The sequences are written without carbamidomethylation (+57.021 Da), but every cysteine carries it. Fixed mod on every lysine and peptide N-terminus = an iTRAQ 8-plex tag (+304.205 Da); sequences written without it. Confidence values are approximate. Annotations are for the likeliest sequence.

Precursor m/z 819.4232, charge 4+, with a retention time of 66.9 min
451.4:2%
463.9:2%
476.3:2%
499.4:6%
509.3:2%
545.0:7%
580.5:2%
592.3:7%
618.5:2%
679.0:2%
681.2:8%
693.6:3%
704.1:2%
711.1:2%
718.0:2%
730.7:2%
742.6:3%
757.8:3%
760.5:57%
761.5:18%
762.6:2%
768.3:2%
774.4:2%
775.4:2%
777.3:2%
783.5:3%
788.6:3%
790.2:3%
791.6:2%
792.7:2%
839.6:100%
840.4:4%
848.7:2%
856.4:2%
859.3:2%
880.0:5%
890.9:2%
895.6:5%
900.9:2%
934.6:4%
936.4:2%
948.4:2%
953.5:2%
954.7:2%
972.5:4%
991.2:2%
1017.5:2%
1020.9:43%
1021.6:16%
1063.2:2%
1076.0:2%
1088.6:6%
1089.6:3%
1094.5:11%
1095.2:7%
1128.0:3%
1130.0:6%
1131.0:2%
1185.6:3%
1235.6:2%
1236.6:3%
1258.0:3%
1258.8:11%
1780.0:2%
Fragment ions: y15(2+) 859.3, y18(2+) +PPE 1020.9, y19(2+) +F 1094.5, b3 +SAE 592.3, b5 +PA 760.5, b7 +PC 1017.5, b8 +A 1088.6, b9 +F 1235.6, b5-H2O 742.6, b5 isotope 761.5, b8 isotope 1089.6
Best hit: SAEPAPCAFPPELLESLALRFEAPDSR
Confidence: 0.90
Elemental formula: C139[13C]7H228N37[15N]O45S; Calculated monoisotopic mass: 3273.6647 Da; Matched intensity: 36%; Bond coverage: 6 of 26; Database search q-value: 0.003; From protein: Protein KTI12 homolog (Kti12, Q5I0L7); Position in protein: 192-218; Neutral mass: 3273.664 Da; Residues whose order the peaks leave open: S1-E3, P4-A5, P6-C7, P10-E12, L13-R27

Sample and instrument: Sampled organism(s): Rattus rattus. Conditions of this sample: material: INS-1E insulinoma cells; strain: INS-1E. Enzyme: trypsin. Data were collected with CID fragmentation on LTQ Orbitrap Velos. MS2 resolution: low (0.5 m/z tolerance).